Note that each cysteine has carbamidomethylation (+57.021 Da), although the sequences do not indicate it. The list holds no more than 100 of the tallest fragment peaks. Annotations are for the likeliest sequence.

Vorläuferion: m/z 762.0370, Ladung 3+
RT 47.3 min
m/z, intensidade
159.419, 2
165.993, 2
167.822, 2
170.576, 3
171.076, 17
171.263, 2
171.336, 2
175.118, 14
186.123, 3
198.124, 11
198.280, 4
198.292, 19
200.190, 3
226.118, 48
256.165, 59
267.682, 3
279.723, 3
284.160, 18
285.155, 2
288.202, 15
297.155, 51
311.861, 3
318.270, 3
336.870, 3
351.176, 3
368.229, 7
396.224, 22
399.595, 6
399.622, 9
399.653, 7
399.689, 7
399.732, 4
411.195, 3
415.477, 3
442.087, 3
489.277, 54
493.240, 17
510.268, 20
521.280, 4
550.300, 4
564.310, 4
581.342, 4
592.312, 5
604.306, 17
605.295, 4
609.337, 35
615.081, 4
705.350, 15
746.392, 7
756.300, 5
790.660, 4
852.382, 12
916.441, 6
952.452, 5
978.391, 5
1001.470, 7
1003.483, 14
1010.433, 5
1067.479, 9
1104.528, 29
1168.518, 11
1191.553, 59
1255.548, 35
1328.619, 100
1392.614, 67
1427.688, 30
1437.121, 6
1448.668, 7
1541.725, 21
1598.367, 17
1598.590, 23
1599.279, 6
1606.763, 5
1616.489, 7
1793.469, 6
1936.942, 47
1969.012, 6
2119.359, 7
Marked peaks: 175.118 = y1, 489.277 = y4, 604.306 = y5, 705.350 = y6, 852.382 = y7, 1067.479 = y9, 1168.518 = y10, 1255.548 = y11, 1392.614 = y12, 952.452 = y17 2+, 171.076 = b2, 284.160 = b3, 916.441 = y8-CH4SO, 1003.483 = y9-CH4SO, 1104.528 = y10-CH4SO, 1191.553 = y11-CH4SO, 1328.619 = y12-CH4SO, 1427.688 = y13-CH4SO, 1541.725 = y14-CH4SO, 1936.942 = y18-CH4SO, 256.165 = a3, 285.155 = internal AVN, 297.155 = internal PQA, 351.176 = internal NVH, 396.224 = internal GIPQ, 510.268 = internal PQAVN, 609.337 = internal PQAVNV
Proposed peptide: [Acetyl]-AGIPQAVNVHSTSQM[Oxidation]TDNLSR (98%)
Calculated mass: 2283.0914 Da; Precursor mass error: -1.0 ppm; Matched intensity: 69%; Cleavages seen: 12 of 20; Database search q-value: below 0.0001; Protein's organism: Schistosoma mansoni

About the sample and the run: The sample originates from Schistosoma mansoni. Recorded for this sample: material: esophageal fragment of adult worm; time: adult, 45 days after mouse infection. Proteins were subjected to digestion with trypsin. The mass spectrometer used for acquisition was Q Exactive HF.